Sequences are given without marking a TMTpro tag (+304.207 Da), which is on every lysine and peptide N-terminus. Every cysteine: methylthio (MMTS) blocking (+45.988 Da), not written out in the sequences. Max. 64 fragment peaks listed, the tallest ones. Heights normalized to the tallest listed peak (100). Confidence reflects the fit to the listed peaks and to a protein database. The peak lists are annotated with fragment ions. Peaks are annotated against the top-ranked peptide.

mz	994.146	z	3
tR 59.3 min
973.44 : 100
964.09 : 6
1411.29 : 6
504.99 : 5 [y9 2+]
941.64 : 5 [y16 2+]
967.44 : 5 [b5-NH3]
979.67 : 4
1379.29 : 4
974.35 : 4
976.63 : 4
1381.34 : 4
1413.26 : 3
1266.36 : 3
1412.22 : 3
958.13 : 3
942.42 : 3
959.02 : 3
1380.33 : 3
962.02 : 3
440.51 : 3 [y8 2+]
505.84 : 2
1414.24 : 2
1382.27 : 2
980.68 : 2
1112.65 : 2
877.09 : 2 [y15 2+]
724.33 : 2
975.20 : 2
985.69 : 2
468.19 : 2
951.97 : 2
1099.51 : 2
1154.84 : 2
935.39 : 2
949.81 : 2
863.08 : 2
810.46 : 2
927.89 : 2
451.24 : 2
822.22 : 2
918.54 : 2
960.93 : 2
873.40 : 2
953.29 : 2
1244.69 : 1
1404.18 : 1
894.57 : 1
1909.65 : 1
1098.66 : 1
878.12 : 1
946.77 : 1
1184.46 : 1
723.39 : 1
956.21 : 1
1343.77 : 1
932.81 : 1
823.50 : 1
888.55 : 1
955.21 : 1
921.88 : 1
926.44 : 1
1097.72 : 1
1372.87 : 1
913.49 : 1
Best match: M[Oxidation]YLQQDELEEEEDERGPTPPVR
Estimated confidence: 90%
Molecular formula: C120[13C]7H199N31[15N]2O47S | Monoisotopic mass: 2979.4092 Da | Bond coverage: 4 of 21 | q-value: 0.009 | Protein: Roundabout homolog 1 (ROBO1, Q9Y6N7) | Residues: 1223-1244 | Species: Homo sapiens | Precursor neutral mass: 2979.416 Da | Residues the ladder does not order: M1-D6, L8-D13, R15-R22

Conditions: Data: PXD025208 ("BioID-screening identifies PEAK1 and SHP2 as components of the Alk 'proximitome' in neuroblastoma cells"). Organism(s): Homo sapiens. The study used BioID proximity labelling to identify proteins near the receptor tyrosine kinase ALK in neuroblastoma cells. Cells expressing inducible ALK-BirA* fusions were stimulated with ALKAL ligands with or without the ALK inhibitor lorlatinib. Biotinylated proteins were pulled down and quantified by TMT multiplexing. Experimental condition: strain: neuroblastoma cell line expressing inducible ALK-BirA*; material: cells; extract: streptavidin pull-down of biotinylated proteins. Proteins were proteolysed with trypsin. Spectra were acquired by CID fragmentation; the instrument was Orbitrap Fusion Lumos. Fragment tolerance: 0.5 m/z.